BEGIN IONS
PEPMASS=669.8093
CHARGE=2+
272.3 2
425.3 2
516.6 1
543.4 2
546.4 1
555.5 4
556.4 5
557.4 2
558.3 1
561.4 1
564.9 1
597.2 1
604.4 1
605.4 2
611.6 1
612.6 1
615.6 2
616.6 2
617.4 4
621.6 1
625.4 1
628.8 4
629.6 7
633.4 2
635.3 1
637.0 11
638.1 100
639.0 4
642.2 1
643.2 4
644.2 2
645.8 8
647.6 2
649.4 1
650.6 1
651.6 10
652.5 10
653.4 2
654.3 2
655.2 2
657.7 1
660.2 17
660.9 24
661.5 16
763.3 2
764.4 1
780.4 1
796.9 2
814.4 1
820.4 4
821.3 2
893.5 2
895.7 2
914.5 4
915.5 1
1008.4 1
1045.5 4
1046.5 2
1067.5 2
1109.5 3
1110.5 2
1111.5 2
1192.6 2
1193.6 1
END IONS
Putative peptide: RDGTLQNEMM[Oxidation]K (confidence 0.85) / RDGTLQNEM[Oxidation]MK (confidence 0.10)
The site of the modification is ambiguous.
Formula: C52H91N17O20S2
Theoretical neutral mass: 1337.6068 Da
Matched intensity: 12%
Bonds covered: 2 of 10
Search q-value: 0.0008
From protein: Alpha-actinin, sarcomeric (CGI_10003110, K1RH58)
Residues: 602-612
Neutral mass: 1337.604 Da
Residues the ladder does not order: R1-E8, M10-K11
What each peak is for the first candidate: 660.9 -> precursor-H2O^2+, 914.5 -> b8, 1045.5 -> b9, 643.2 -> a6, 1046.5 -> b9 M+1, 915.5 -> b8 M+1

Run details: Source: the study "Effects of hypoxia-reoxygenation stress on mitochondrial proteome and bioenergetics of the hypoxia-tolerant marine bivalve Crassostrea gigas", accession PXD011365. The sample analysed here came from Magallana gigas. Sample details: material: gill mitochondria; extract: phosphoprotein-enriched mitochondrial proteins. Peptides were produced with trypsin as the protease. Expect fragment mass errors of up to 0.5 m/z.